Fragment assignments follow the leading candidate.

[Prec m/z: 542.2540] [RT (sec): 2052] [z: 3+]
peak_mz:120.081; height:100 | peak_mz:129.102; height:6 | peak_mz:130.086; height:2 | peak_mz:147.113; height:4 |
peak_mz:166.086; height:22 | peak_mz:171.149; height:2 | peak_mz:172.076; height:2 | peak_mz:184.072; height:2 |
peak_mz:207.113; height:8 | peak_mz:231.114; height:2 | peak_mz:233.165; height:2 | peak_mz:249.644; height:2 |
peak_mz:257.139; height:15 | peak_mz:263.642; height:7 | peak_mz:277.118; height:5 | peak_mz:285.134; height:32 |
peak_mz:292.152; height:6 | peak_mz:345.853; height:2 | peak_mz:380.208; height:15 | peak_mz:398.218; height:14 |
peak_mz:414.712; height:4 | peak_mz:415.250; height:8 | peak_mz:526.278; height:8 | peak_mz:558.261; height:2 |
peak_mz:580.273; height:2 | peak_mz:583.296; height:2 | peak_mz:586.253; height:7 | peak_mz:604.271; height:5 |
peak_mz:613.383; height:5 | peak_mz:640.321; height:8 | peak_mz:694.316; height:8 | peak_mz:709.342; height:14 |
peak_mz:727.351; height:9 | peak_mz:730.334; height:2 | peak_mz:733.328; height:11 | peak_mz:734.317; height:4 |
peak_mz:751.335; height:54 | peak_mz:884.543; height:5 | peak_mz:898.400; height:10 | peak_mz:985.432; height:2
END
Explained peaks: 120.081 is F immonium, 751.335 is y6, 285.134 is b2, 166.086 is y1, 257.139 is a2, 380.208 is b3-H2O, 709.342 is b7-H2O, 398.218 is b3, 733.328 is y6-H2O, 898.400 is y7, 727.351 is b7, 694.316 is y5, 526.278 is b4, 640.321 is b6, 263.642 is b4 2+, 292.152 is b5 2+, 277.118 is y2-H2O, 734.317 is y6-NH3, 730.334 is b13 2+, 580.273 is y4, 583.296 is b5, 985.432 is y8
Suggested sequence: HFIQGGSFGNREEF
Estimated probability: 0.99
Calculated monoisotopic mass: 1623.7430 Da
Precursor error: -1.7 ppm
Matched intensity: 84%
Bonds covered: 10 of 13
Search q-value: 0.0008
Termini: one end was not made by the enzyme
Residues the ladder does not order: H1-F2, R11-E13

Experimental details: The sample comes from Saccharomyces cerevisiae. Protein digestion was performed with trypsin. Run on Q Exactive, fragmented with HCD.